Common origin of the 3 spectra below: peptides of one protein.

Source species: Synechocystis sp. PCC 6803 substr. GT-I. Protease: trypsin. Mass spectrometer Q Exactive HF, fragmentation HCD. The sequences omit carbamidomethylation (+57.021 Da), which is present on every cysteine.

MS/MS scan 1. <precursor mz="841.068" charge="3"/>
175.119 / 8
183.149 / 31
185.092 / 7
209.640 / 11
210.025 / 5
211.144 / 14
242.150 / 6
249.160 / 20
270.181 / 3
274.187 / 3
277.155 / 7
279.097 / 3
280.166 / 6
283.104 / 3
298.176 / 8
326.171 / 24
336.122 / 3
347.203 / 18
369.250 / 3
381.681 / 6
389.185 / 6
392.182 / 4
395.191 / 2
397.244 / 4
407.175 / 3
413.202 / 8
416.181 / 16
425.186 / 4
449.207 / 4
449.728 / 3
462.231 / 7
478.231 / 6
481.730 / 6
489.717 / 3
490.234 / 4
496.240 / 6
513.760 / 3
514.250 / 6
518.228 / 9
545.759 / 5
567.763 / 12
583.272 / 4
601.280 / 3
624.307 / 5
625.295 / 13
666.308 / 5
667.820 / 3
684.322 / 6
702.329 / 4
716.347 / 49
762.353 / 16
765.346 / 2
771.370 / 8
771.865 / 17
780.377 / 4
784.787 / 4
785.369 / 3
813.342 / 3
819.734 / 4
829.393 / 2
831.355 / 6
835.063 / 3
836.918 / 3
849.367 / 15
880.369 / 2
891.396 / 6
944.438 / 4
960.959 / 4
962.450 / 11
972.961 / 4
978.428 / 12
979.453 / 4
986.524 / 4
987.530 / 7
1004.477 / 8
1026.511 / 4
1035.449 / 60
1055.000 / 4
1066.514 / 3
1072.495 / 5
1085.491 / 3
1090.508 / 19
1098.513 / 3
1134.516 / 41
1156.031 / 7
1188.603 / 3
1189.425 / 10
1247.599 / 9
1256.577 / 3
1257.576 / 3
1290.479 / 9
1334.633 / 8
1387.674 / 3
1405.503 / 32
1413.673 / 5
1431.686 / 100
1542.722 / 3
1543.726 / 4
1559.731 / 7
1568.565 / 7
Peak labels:
- 175.12: y1 +R
- 347.20: y3 +TA
- 462.23: y4 +D
- 625.30: y5 +Y
- 762.35: y6 +H
- 381.68: y6^2+
- 891.40: y7 +E
- 978.43: y8 +S
- 489.72: y8^2+
- 1035.45: y9 +G
- 518.23: y9^2+
- 1134.52: y10 +V
- 567.76: y10^2+
- 1247.60: y11 +I
- 624.31: y11^2+
- 1334.63: y12 +S
- 667.82: y12^2+
- 1431.69: y13 +P
- 716.35: y13^2+
- 780.38: y14^2+ +Q
- 836.92: y15^2+ +L
- 960.96: y17^2+ +TM[+15.9949]
- 1004.48: y18^2+ +S
- 1055.00: y19^2+ +T
- 1098.51: y20^2+ +S
- 1156.03: y21^2+ +D
- 211.14: b2 +PL
- 326.17: b3 +D
- 413.20: b4 +S
- 514.25: b5 +T
- 601.28: b6 +S
- 702.33: b7 +T
- 849.37: b8 +M[+15.9949]
- 962.45: b9 +L
- 1090.51: b10 +Q
- 1387.67: b13 +PSI
- 1413.67: y13-18
- 1542.72: y14-17
- 771.37: y14-18^2+
- 771.87: y14-17^2+
- 1066.51: y20-64^2+
- 395.19: b4-18
- 496.24: b5-18
- 583.27: b6-18
- 684.32: b7-18
- 785.37: b8-64
- 831.36: b8-18
- 944.44: b9-18
- 1026.51: b10-64
- 1072.50: b10-18
- 1256.58: b12-18
- 1257.58: b12-17
- 183.15: a2
- 298.18: a3
- 819.73: precursor-64^3+
- 835.06: precursor-18^3+
- 185.09: PS internal
- 242.15: LQ internal
- 270.18: IVG internal
- 279.10: YD internal
- 336.12: STM[+15.9949] internal
- 389.19: M[+15.9949]LQ internal
- 397.24: PSIV internal
- 449.21: STM[+15.9949]L internal
- 490.23: TM[+15.9949]LQ internal
- 1543.73: y14-17 13C
Likeliest peptide: PLDSTSTM[+15.9949]LQPSIVGSEHYDTAR (confidence 99%)

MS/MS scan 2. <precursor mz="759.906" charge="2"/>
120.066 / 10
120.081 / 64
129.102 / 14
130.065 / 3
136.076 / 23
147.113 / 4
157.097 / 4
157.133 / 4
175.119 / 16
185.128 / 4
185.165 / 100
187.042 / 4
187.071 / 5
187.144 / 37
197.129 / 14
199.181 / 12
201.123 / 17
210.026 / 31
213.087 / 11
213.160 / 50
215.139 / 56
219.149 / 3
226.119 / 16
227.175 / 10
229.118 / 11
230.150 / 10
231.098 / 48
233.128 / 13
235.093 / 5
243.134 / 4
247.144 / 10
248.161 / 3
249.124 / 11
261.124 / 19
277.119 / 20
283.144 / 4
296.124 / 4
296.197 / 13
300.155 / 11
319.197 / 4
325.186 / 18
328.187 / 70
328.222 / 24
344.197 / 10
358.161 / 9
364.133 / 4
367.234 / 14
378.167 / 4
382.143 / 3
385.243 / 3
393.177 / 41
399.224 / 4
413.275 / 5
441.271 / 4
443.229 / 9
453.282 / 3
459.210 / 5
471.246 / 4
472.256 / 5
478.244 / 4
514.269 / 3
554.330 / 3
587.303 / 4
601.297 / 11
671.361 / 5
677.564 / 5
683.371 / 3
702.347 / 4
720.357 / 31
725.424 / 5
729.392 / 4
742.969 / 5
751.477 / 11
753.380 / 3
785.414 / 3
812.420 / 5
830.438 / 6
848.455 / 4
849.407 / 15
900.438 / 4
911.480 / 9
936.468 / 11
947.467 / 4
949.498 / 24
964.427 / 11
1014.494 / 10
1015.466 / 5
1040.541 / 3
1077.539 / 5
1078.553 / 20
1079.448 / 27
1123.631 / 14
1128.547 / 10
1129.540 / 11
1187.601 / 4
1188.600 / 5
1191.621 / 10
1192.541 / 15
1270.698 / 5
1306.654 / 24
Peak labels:
- 120.07: y1 +T
- 720.36: y6
- 848.46: y7 +K
- 949.50: y8 +T
- 1078.55: y9 +E
- 1191.62: y10 +L
- 1306.65: y11 +D
- 213.16: b2 +LV
- 328.19: b3 +D
- 441.27: b4 +L
- 671.36: b6 +ET
- 1123.63: b10
- 1270.70: b11 +F
- 231.10: y2-18
- 378.17: y3-18
- 702.35: y6-18
- 830.44: y7-18
- 185.17: a2
- 413.28: a4
- 325.19: PQV internal
- 358.16: DLE internal
- 453.28: KPQV internal
- 459.21: DLET internal
- 472.26: PQVF internal
- 601.30: PQVFE internal
- 120.08: immonium F
Likeliest peptide: LVDLETKPQVFET (confidence 99%)

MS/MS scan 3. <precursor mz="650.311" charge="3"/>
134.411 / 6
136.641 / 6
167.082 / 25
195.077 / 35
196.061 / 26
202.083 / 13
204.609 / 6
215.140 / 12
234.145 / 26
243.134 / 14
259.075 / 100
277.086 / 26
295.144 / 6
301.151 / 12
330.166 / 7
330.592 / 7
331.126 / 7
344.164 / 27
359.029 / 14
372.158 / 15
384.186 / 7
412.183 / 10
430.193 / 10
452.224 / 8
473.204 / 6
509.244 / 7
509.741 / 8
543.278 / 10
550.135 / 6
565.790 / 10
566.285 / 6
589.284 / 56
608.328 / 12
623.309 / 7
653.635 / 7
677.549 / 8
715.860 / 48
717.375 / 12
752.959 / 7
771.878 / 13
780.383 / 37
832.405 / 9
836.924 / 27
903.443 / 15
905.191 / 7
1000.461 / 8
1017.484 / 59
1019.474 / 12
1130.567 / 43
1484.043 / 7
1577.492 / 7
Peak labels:
- 234.15: y2 +SK
- 589.28: y5 +PEE
- 295.14: y5^2+
- 717.38: y6 +K
- 832.41: y7 +D
- 903.44: y8 +A
- 452.22: y8^2+
- 1017.48: y9 +N
- 509.24: y9^2+
- 1130.57: y10 +I
- 565.79: y10^2+
- 715.86: y13^2+ +SNV
- 780.38: y14^2+ +E
- 836.92: y15^2+ +I
- 277.09: b2 +EM[+15.9949]
- 1000.46: y9-17
- 771.88: y14-17^2+
- 259.08: b2-18
- 372.16: b3-18
- 202.08: SN internal
- 215.14: IE-28 internal
- 243.13: IE internal
- 301.15: SNV internal
- 330.17: IES internal
- 331.13: ESN internal
- 430.19: ESNV internal
- 509.74: y9^2+ 13C
Likeliest peptide: EM[+15.9949]IESNVINADKPEESK (confidence 99%)

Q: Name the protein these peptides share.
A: ATP synthase subunit beta (atpD, P26527).

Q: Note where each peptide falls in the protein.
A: LVDLETKPQVFET (129-141), EMIESNVINADKPEESK (205-221), PLDSTSTMLQPSIVGSEHYDTAR (357-379).

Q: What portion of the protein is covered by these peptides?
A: 53 of 483 residues (11%).